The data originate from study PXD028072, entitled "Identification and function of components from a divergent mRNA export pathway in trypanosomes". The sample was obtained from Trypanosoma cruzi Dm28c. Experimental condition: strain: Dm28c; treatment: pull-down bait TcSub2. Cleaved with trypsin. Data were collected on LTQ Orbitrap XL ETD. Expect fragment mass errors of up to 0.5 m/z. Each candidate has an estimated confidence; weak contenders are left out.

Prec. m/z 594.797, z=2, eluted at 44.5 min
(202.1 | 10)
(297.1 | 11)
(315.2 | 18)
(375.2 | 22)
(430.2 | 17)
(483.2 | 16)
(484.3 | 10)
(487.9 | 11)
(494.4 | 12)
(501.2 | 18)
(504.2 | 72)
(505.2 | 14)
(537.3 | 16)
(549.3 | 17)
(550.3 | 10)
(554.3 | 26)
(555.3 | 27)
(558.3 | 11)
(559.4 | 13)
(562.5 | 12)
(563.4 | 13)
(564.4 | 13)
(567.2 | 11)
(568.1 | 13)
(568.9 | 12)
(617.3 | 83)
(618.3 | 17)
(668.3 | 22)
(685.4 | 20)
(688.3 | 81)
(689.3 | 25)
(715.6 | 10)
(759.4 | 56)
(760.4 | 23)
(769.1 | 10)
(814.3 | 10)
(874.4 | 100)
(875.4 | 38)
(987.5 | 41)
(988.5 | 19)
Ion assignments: 375.2 (y3), 504.2 (y4), 617.3 (y5), 688.3 (y6), 759.4 (y7), 874.4 (y8), 987.5 (y9), 494.4 (y9^2), 202.1 (b2), 315.2 (b3), 430.2 (b4), 501.2 (b5), 685.4 (b7), 814.3 (b8), 297.1 (b3-18), 483.2 (b5-18), 554.3 (b6-18), 555.3 (b6-17), 668.3 (b7-17), 505.2 (y4+i), 618.3 (y5+i), 689.3 (y6+i), 760.4 (y7+i), 875.4 (y8+i), 988.5 (y9+i)
Leading candidate: NSLDAALEEAR
Estimated confidence: confident
Calculated mass: 1187.5782 Da | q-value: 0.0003 | Neutral mass: 1187.579 Da | Residues the ladder does not order: N1-S2, E9-R11